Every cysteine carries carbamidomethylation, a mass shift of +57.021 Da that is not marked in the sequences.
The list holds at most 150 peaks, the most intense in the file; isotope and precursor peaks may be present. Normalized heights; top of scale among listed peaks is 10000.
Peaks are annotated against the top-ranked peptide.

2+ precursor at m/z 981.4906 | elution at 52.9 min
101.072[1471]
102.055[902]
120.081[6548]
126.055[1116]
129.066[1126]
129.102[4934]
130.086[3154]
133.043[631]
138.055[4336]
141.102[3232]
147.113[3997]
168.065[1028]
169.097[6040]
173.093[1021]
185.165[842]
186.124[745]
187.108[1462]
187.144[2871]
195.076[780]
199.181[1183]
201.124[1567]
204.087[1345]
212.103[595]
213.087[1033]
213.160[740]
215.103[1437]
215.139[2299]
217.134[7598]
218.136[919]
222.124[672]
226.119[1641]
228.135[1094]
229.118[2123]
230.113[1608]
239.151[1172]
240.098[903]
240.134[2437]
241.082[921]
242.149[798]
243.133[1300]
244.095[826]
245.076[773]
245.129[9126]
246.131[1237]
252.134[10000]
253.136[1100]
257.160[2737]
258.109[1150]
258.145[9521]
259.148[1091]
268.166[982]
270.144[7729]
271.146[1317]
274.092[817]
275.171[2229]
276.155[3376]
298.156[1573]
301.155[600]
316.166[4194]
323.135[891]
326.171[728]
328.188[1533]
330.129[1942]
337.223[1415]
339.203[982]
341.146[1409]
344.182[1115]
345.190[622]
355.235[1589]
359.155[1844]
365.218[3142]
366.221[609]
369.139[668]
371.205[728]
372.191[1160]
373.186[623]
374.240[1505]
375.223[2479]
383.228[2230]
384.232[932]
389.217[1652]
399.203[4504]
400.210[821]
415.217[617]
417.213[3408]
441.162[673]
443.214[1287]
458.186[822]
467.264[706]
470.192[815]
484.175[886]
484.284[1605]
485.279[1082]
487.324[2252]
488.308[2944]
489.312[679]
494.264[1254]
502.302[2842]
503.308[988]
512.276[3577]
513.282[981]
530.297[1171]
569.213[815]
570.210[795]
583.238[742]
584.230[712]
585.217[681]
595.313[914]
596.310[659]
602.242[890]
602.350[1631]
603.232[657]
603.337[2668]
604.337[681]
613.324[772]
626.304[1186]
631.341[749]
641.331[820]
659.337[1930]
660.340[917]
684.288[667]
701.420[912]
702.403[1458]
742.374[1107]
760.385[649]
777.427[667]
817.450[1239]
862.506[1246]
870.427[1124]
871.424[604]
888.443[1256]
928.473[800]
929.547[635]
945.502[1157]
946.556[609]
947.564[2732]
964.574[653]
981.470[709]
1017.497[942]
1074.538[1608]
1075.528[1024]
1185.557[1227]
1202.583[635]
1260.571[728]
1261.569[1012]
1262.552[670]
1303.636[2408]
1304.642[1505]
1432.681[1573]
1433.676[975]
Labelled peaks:
147.113,y1 +K
275.171,y2 +Q
374.240,y3 +V
487.324,y4 +L
602.350,y5 +D
701.420,y6 +V
1074.538,y9 +EQ[+0.9840]D
1202.583,y10 +Q
1303.636,y11 +T
1432.681,y12 +E
245.129,b2 +FP
316.166,b3 +A
417.213,b4 +T
530.297,b5 +L
659.337,b6 +E
760.385,b7 +T
888.443,b8 +Q
1017.497,b9 +E
1261.569,b11 +Q[+0.9840]D
129.102,y1-H2O
130.086,y1-NH3
257.160,y2-H2O
258.145,y2-NH3
1185.557,y10-NH3
298.156,b3-H2O
399.203,b4-H2O
641.331,b6-H2O
742.374,b7-H2O
870.427,b8-H2O
217.134,a2
389.217,a4
502.302,a5
631.341,a6
252.134,PAT-H2O internal
270.144,PAT internal
326.171,TLE-H2O internal
328.188,VDL internal
330.129,DVD internal
341.146,ETQ-H2O internal
344.182,TLE internal
359.155,ETQ internal
383.228,PATL internal
415.217,ATLE internal
443.214,DVDL internal
101.072,immonium Q
102.055,immonium E
120.081,immonium F
218.136,a2 iso1
246.131,b2 iso1
253.136,PAT-H2O internal iso1
259.148,y2-NH3 iso1
271.146,PAT internal iso1
384.232,PATL internal iso1
400.210,b4-H2O iso1
503.308,a5 iso1
660.340,b6 iso1
871.424,b8-H2O iso1
1304.642,y11 iso1
1433.676,y12 iso1
Best candidate: FPATLETQEQ[+0.9840]DVDLVQK (confidence 0.80); else FPATLETQEQDVDLVQ[+0.9840]K (confidence 0.20)
Localization is not certain.
Taxon: Homo sapiens
Precursor neutral mass: 1960.967 Da

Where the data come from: The biological material was derived from Homo sapiens. The study builds an MRM assay for cytokines and chemokines secreted by primary human umbilical vein endothelial cells. This dataset holds the shotgun secretome profiles of untreated cells: three biological replicates, each measured twice. Sample conditions: strain: HUVEC (primary human umbilical vein endothelial cells); treatment: untreated; method: shotgun LC-MS/MS, Q Exactive. Tandem mass spectra were obtained by HCD.